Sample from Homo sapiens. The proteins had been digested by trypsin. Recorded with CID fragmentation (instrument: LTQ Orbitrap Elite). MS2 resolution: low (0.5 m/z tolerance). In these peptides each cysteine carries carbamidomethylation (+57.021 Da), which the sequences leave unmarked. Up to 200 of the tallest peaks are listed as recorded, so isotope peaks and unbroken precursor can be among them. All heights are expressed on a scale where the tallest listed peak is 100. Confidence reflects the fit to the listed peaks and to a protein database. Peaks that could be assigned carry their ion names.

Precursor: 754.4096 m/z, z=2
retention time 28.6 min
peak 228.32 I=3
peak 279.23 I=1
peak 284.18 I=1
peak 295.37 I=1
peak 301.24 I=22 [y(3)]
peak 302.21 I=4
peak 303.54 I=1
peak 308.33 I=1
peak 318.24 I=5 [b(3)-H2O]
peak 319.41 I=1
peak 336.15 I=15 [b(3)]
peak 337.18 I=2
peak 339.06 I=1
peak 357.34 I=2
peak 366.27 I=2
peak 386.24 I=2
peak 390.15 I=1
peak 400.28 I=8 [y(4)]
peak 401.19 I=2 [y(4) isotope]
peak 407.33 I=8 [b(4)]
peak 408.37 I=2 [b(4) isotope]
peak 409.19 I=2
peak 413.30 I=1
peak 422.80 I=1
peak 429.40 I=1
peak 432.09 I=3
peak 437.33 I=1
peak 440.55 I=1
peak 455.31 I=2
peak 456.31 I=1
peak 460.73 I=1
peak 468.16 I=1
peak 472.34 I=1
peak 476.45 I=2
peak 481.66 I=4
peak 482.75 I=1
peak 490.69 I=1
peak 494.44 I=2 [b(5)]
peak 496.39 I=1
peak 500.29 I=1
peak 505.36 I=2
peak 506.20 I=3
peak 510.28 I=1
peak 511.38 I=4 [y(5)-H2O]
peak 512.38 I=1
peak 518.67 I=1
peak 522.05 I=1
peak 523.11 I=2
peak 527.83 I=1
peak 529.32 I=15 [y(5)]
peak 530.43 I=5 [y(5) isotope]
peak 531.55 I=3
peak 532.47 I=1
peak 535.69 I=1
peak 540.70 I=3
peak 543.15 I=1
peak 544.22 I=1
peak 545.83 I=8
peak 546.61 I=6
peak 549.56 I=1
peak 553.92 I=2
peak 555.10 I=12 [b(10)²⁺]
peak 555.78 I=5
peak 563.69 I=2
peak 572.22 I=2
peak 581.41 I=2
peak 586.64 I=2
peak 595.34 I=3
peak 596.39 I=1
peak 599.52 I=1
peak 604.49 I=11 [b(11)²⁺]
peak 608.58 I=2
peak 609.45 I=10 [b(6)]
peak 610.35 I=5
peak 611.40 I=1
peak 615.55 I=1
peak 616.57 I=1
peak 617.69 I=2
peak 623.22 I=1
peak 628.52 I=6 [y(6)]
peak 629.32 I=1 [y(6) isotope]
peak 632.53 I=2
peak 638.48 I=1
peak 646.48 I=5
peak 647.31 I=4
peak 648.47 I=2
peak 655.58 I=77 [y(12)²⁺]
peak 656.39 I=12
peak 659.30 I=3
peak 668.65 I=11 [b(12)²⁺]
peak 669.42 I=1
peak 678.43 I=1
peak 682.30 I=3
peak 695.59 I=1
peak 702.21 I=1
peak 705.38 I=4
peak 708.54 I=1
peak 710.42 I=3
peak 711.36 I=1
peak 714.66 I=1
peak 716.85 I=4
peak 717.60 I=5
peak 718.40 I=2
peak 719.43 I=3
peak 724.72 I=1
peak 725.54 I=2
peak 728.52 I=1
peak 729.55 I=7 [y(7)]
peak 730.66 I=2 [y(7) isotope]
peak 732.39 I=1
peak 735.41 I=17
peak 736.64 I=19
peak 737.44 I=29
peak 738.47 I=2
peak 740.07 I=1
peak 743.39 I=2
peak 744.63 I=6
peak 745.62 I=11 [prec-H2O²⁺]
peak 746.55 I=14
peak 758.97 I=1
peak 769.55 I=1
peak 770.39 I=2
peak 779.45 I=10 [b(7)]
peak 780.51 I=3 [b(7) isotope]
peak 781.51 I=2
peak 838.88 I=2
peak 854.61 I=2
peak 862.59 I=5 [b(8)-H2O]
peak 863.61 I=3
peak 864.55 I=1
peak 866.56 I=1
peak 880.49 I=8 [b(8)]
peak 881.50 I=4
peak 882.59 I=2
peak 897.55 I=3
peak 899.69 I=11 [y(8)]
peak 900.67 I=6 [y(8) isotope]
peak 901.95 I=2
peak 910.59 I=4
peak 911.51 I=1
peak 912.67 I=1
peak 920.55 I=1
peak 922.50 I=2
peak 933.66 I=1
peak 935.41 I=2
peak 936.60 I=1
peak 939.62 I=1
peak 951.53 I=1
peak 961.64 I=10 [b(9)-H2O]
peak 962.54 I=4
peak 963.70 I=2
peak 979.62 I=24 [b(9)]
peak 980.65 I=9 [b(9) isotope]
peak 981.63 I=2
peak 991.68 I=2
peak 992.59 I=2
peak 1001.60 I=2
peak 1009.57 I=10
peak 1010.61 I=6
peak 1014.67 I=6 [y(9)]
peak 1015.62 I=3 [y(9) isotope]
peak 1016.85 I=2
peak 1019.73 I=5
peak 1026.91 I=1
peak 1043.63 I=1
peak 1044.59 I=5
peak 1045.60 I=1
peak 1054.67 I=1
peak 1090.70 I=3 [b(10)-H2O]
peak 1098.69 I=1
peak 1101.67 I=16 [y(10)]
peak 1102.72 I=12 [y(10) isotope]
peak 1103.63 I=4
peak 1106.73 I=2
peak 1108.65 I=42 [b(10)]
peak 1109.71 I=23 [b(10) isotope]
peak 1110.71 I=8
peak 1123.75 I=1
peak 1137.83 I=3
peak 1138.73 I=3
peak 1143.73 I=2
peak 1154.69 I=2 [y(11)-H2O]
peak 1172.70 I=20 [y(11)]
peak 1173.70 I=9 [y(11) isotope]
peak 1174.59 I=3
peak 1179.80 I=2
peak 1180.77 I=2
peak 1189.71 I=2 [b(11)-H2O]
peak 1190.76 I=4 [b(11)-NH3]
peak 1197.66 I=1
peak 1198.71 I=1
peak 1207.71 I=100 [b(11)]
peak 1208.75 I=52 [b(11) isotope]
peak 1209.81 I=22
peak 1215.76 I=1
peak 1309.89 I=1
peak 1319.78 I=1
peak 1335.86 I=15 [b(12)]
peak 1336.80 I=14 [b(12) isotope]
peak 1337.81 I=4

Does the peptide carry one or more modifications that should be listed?
Yes, this peptide has acetylation on K7.

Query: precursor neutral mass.
Evaluating 2 × (m/z − 1.00728) gives 1506.805 Da.

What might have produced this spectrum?
1) VVHASDK(+42.01)TVEVKPG (confidence 99%)

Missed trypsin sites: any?
No, none.

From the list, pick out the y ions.
y3, y4, y5, y6, y7, y8, y9, y10, y11 and y12.

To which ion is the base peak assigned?
The peak at m/z 1207.71 belongs to b(11), i.e. the first 11 residues (VVHASDKTVEV), charge 1+.

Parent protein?
Histone acetyltransferase p300 (EP300, Q09472), residues 1325 to 1338.